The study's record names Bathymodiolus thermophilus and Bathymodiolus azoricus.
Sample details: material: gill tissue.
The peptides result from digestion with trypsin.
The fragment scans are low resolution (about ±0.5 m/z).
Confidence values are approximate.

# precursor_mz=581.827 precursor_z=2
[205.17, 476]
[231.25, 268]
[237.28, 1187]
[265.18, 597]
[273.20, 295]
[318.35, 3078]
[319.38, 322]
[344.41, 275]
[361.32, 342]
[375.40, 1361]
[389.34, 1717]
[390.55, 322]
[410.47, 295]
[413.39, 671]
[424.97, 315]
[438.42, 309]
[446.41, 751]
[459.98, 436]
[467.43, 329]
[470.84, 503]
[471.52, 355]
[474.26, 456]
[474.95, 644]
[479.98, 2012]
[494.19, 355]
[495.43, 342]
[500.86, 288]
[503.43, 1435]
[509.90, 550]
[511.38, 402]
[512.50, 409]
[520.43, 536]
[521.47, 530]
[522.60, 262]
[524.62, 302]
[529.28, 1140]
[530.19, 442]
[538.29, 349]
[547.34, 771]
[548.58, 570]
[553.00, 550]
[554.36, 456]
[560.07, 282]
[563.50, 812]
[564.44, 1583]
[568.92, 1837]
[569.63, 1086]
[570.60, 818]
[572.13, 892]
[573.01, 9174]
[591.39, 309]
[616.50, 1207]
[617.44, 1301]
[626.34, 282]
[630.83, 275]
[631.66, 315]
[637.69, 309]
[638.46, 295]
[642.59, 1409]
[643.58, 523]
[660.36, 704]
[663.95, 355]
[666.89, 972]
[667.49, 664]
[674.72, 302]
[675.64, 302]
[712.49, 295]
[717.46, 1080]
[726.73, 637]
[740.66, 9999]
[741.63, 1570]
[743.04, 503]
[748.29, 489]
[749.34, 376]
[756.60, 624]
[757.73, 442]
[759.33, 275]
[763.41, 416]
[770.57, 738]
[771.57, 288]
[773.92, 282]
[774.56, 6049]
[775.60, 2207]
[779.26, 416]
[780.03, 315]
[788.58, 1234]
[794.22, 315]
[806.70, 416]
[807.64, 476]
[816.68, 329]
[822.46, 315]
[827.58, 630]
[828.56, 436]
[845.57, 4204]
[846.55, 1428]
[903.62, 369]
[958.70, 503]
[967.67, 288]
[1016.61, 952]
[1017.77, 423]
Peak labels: y3 375.40; y4 503.43; y5 616.50; y6 717.46; y7 774.56; y8 845.57; y9 958.70; y9++ 479.98; b2 205.17; b3 318.35; b4 389.34; b5 446.41; b6 547.34; b8 788.58; b9 903.62; b10 1016.61; y7-H2O 756.60; y8-H2O 827.58; b8-H2O 770.57; a4 361.32; p-H2O++ 573.01; y7 isotope 775.60; y8 isotope 846.55; b10 isotope 1017.77
Sequence: GFIAGTLQDLK
Estimated probability: 0.99
Modifications: none; Chemical formula: C53H87N13O16; Calculated monoisotopic mass: 1161.6394 Da; Explained intensity: 46%; Bond coverage: 9 of 10; Neutral mass: 1161.639 Da